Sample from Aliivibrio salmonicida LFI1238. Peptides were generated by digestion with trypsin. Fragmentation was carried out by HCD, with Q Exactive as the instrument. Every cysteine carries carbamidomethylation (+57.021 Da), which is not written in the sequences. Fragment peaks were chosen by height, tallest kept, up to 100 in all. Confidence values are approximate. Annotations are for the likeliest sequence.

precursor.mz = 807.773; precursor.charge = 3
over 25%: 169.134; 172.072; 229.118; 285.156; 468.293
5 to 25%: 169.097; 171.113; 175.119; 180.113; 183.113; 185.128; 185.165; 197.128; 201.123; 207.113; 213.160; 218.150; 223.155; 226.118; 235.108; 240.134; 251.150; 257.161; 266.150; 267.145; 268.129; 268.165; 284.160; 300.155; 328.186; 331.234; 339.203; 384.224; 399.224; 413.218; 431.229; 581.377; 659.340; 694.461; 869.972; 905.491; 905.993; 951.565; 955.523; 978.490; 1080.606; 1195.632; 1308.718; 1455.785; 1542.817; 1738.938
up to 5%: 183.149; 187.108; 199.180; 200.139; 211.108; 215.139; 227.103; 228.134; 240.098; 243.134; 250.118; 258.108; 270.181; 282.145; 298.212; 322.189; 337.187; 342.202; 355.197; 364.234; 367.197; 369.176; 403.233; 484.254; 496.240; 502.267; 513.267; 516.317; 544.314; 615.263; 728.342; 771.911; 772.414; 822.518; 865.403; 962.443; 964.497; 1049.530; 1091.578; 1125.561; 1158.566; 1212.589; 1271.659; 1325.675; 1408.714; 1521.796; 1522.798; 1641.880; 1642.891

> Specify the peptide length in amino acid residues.
22 residues.

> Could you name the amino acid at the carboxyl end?
The residue is lysine (K).

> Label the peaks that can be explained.
218.150 → y2
331.234 → y3
468.293 → y4
581.377 → y5
694.461 → y6
822.518 → y7
951.565 → y8
1080.606 → y9
1195.632 → y10
1308.718 → y11
1455.785 → y12
1542.817 → y13
771.911 → y13++
1641.880 → y14
1738.938 → y15
869.972 → y15++
905.491 → y16++
172.072 → b2
285.156 → b3
384.224 → b4
513.267 → b5
200.139 → y2-H2O
201.123 → y2-NH3
267.145 → b3-H2O
268.129 → b3-NH3
367.197 → b4-NH3
496.240 → b5-NH3
257.161 → a3
169.097 → int(AP)
169.134 → int(PV-CO)
171.113 → int(GL)
185.128 → int(IA)
185.165 → int(LV-CO)
187.108 → int(VS)
197.128 → int(PV)
207.113 → int(SF-CO)
211.108 → int(VE-H2O)
213.160 → int(LV)
223.155 → int(IH-CO)
229.118 → int(VE)
235.108 → int(SF)
240.098 → int(EQ-H2O)
251.150 → int(IH)
258.108 → int(EQ)
266.150 → int(PVS-H2O)
268.165 → int(VAP)
270.181 → int(GLV)
282.145 → int(EVA-H2O)
284.160 → int(PVS)
300.155 → int(EVA)
322.189 → int(HIA)
328.186 → int(VEV)
342.202 → int(LVE)
355.197 → int(APVS)
364.234 → int(LIH)
399.224 → int(GLVE)
431.229 → int(PVSF)
544.314 → int(PVSFI)
659.340 → int(PVSFID)
772.414 → y13++ isotope
905.993 → y16++ isotope
1642.891 → y14 isotope

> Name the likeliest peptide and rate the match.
{"NGLVEVAPVSFIDEEQLIHIAK": "99%"}

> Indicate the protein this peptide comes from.
Type II/IV secretion system protein, ATP binding domain (tadA, B6EQZ6), residues 98 to 119.

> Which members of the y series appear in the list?
y2, y3, y4, y5, y6, y7, y8, y9, y10, y11, y12, y13, y14, y15 and y16.